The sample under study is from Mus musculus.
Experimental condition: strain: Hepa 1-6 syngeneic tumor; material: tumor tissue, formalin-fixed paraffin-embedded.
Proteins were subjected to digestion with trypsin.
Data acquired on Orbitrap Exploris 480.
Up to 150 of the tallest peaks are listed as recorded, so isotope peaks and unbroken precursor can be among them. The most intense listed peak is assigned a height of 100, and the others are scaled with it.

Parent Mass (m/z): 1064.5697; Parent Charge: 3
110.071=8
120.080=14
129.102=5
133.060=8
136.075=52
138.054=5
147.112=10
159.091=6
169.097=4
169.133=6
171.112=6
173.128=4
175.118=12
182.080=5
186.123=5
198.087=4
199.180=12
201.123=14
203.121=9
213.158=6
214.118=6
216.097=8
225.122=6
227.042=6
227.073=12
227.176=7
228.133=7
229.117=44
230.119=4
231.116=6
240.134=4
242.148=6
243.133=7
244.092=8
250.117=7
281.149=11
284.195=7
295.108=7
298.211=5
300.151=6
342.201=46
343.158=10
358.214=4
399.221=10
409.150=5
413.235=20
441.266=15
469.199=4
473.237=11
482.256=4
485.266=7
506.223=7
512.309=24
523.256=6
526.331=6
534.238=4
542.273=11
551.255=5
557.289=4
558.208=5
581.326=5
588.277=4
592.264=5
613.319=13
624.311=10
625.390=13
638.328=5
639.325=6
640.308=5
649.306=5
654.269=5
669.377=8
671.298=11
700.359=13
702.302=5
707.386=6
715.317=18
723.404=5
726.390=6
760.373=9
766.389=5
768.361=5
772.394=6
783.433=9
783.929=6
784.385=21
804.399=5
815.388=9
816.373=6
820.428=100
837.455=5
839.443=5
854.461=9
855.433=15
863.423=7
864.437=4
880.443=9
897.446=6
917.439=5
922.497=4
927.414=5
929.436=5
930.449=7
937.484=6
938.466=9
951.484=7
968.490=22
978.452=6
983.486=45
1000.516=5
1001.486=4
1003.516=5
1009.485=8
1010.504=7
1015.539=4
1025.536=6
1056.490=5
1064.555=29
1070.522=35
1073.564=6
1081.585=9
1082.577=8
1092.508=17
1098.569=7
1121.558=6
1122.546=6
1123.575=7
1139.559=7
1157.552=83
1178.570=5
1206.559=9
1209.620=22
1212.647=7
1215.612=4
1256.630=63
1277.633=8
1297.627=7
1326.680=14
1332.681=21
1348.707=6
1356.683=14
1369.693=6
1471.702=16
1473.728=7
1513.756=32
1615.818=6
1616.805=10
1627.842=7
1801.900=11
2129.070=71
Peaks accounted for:
175.12,y1 +R
523.26,y5
624.31,y6 +T
820.43,y8 +PV
983.49,y9 +Y
1070.52,y10 +S
1157.55,y11 +S
1256.63,y12 +V
1369.69,y13 +L
1513.76,y15 +GS
229.12,b2 +ID
300.15,b3 +A
671.30,b6 +NQE
784.39,b7 +L
897.45,b8 +L
968.49,b9 +A
1081.59,b10 +I
1139.56,y11-H2O
854.46,y17-H2O^2+
654.27,b6-NH3
880.44,b8-NH3
951.48,b9-NH3
1121.56,b11-NH3
201.12,a2
171.11,IG internal
186.12,NV-CO internal
198.09,TN-H2O internal
199.18,LL-CO internal
213.16,VL internal
214.12,NV internal
216.10,TN internal
225.12,EL-H2O internal
227.18,LL internal
242.15,AIG internal
243.13,EL internal
284.20,IGL internal
298.21,LLA internal
120.08,immonium F
136.08,immonium Y
230.12,b2 iso1
Rank 1: IDANQELLAIGLTNVLGSLVSSYPVTGSFGR (confidence 99%)
Monoisotopic mass: 3190.6874 Da; Bond coverage: 17 of 30; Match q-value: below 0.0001; Protein: Sodium-independent sulfate anion transporter (Slc26a11, Q80ZD3); Species: Mus musculus; Residues whose order the peaks leave open: I1-D2, N4-E6, G11-L16, G17-S18, P24-V25, G27-G30